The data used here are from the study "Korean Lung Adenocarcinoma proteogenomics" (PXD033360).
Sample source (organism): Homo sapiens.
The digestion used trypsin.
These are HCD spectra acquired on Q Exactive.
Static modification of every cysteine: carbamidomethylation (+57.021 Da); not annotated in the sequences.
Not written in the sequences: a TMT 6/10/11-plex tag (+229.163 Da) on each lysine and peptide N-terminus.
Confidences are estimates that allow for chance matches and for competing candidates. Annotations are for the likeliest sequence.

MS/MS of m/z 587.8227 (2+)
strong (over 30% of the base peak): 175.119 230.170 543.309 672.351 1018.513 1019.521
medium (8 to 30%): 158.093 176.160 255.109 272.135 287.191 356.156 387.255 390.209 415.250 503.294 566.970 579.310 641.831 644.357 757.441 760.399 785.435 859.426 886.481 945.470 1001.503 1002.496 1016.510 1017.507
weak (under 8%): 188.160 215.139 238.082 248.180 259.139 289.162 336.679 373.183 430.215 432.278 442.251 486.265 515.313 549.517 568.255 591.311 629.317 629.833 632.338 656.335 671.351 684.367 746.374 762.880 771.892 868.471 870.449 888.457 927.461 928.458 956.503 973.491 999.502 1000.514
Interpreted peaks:
672.351 b4
175.119 y1
230.170 tag ion
543.309 b3
785.435 b5
644.357 a4
415.250 b2
503.294 y4
579.310 prec-NH3++
158.093 y1-NH3
272.135 y2-NH3
287.191 b1
757.441 a5
387.255 a2
886.481 b6
760.399 y6
390.209 y3
515.313 a3
289.162 y2
888.457 y7
373.183 y3-NH3
215.139 internal-IT
632.338 y5
486.265 y4-NH3
868.471 b6-H2O
870.449 y7-H2O
Matches:
#1 GQQEITNR	99%
Matched intensity: 57%; Bonds covered: 7 of 7; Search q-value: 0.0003; Protein: Interferon-induced GTP-binding protein Mx2 (MX2, P20592); Taxon: Homo sapiens